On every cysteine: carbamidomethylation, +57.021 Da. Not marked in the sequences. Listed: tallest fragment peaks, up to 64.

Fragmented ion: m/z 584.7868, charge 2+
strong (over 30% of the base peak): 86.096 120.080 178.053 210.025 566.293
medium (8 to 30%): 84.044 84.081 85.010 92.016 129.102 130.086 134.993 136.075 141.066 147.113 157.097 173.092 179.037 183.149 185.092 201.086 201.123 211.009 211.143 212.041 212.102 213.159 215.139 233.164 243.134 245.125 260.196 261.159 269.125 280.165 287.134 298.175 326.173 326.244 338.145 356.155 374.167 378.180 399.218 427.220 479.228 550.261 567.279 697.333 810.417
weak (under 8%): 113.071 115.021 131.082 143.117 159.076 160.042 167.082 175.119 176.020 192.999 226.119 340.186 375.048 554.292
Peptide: GTAELFATCAK [firm]
Modified residues: only the fixed ones; Formula: C50H81N13O17S; Mass error: -0.3 ppm; Intensity explained: 34%; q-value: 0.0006
Peak identities:
imm. E-H2O: 84.044
imm. K-NH3: 84.081
imm. L/I: 86.096
imm. F: 120.080
y(1)-H2O: 129.102
y(1)-NH3: 130.086
a(2): 131.082
b(2)-H2O: 141.066
y(1): 147.113
b(2): 159.076
y(2)-NH3: 201.123
b(3)-H2O: 212.102
y(3): 378.180
y(4): 479.228
y(5): 550.261
y(6): 697.333
y(7): 810.417

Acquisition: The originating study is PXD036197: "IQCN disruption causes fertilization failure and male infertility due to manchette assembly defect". The sample derives from Mus musculus. Experimental condition: strain: C57BL/6J; material: testis; time: 8 weeks of age; extract: calmodulin immunoprecipitation eluate. Proteolysis: trypsin. Mass spectrometer: Q Exactive HF. Peaks come from MaxQuant's processed lists, in which most multiply charged fragments are given as 1+.